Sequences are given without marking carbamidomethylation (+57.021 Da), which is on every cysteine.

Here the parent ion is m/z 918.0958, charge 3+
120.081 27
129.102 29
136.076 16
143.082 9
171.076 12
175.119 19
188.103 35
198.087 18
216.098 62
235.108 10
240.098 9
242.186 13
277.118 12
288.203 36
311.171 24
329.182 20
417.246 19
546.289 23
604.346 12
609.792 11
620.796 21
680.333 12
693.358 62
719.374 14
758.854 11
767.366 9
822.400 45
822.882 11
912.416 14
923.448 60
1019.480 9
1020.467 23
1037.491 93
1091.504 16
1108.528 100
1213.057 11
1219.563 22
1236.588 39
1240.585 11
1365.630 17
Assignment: NTLKFDKDYDFEQANTEFEELR (secure, 99%)
PTMs: none
Precursor mass error: -0.3 ppm
Matched intensity: 90%
Bonds covered: 16 of 21
Explained peaks:
y1+	175.119
y2+	288.203
y3+	417.246
y4+	546.289
y5+	693.358
y6+	822.400
y7+	923.448
y8+	1037.491
y9+	1108.528
y10+	1236.588
y11+	1365.630
b2+	216.098
b3+	329.182
b5+	604.346
b6+	719.374
b10+	1240.585
b10++	620.796
b12++	758.854
b13++	822.882
y8-H2O+	1019.480
y8-NH3+	1020.467
y9-NH3+	1091.504
y10-NH3+	1219.563
y10-H2O++	609.792
b2-H2O+	198.087
b3-H2O+	311.171
a2+	188.103
parent-NH3+++	912.416
int(LK)	242.186
int(FE)	277.118
Imm-F	120.081
Imm-Y	136.076

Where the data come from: Digestion of the proteins employed trypsin. Instrument: Orbitrap Fusion.